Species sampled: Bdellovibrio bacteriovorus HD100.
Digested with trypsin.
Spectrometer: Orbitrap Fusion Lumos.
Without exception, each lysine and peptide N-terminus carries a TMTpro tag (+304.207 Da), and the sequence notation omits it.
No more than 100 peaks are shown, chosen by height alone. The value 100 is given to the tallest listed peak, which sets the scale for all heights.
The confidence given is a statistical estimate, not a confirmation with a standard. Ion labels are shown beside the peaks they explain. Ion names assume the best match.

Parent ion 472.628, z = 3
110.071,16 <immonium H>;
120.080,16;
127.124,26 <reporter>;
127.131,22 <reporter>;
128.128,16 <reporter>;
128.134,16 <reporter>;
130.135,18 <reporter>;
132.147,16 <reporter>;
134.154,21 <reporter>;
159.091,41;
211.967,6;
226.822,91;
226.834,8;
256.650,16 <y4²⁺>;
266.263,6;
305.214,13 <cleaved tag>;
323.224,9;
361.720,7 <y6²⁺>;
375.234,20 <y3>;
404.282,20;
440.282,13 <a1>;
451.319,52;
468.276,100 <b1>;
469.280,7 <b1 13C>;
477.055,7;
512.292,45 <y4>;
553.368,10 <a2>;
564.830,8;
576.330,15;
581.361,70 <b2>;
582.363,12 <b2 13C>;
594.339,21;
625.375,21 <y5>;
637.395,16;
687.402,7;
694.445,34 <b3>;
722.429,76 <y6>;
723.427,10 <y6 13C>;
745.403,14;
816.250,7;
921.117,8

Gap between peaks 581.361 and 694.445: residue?
The residue mass of leucine or isoleucine (L/I) is 113.084, which matches the gap of 113.084.

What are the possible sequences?
YILPIHSIR [confident, 99%]

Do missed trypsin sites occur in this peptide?
Missed cleavages: none.